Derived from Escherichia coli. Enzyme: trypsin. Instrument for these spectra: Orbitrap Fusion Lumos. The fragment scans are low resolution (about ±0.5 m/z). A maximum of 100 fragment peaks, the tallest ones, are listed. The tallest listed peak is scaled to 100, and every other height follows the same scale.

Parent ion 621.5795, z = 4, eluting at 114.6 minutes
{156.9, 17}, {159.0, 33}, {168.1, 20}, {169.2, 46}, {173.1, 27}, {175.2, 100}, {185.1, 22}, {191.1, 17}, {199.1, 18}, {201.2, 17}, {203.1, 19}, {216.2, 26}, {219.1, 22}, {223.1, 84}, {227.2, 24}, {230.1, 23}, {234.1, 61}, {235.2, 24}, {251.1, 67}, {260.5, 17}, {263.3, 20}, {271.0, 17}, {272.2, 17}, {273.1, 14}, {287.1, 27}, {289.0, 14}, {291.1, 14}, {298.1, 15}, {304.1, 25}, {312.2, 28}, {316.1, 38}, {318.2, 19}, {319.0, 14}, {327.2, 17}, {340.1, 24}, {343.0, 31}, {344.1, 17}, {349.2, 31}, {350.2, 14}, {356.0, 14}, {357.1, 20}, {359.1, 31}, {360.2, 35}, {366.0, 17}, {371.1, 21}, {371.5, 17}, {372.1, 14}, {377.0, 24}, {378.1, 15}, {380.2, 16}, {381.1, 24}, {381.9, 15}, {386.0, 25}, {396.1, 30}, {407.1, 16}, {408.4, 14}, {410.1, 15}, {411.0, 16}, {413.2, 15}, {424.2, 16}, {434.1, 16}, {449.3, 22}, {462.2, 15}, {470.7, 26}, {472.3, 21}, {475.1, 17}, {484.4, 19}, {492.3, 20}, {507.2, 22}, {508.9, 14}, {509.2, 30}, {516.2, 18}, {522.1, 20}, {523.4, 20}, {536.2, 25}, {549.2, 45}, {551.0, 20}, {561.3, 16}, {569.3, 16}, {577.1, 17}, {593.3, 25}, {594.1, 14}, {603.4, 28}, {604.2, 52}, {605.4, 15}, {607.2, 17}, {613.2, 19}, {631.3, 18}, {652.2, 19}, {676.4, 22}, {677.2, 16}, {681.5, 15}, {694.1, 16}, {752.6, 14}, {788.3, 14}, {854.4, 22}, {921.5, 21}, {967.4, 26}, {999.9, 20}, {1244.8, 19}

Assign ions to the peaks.
159.0 is imm W | 175.2 is y3^2 | 223.1 is a2 | 234.1 is y2 | 251.1 is b2 | 349.2 is y3 | 407.1 is b4 | 462.2 is y4 | 536.2 is b5 | 549.2 is y5 | 607.2 is b6 | 631.3 is b12^2 | 921.5 is y9

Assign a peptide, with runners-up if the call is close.
HLGVEASLKPTKWDGMLASLDSK
Estimated confidence: firm, 99%

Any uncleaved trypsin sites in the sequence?
The chain stayed uncut after K12, which makes 1.

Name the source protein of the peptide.
L-cystine-binding protein TcyJ (tcyJ, P0AEM9), residues 77 to 99.